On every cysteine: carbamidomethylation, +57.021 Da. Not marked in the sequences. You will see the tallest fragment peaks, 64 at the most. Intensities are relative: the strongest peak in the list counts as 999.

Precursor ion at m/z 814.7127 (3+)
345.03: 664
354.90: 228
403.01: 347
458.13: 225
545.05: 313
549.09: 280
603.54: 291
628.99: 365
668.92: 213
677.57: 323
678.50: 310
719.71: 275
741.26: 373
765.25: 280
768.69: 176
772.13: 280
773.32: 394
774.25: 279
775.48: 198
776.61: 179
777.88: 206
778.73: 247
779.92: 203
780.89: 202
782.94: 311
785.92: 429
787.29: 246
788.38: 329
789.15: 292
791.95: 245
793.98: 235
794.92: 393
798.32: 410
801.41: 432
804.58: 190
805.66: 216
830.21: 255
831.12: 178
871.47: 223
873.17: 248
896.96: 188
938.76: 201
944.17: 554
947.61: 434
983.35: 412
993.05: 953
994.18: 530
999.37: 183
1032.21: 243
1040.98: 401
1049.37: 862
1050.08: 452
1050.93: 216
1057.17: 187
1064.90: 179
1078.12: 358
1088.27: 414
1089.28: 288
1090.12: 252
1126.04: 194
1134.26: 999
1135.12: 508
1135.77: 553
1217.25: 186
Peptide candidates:
- ANEYASM[+15.9949]NPNFVGCVENALGIR (99%)
Formula: C103H160N30O35S2 | Error: +2.4 ppm | Intensity explained: 38% | Bond coverage: 12 of 21 | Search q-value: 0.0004 | Observed mass: 2441.116 Da | Order taken from the database: A1-E3, S6-M7, P9-V12, G13-C14, E16-A18
Explained peaks: 345.03 = y3, 458.13 = y4, 549.09 = b5, 668.92 = b12-18^2, 677.57 = b12^2, 772.13 = y7, 773.32 = y14^2, 782.94 = b7, 830.21 = y15^2, 871.47 = y8, 947.61 = y17^2, 983.35 = y18^2, 993.05 = b18^2, 1049.37 = b19^2, 1064.90 = y19^2, 1078.12 = b20^2, 1088.27 = y10, 1089.28 = y10 M+1, 1134.26 = b21^2

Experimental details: Enzyme used for proteolysis: trypsin. Fragmentation | CID. Fragments were measured at unit resolution, so match them within 0.5 m/z.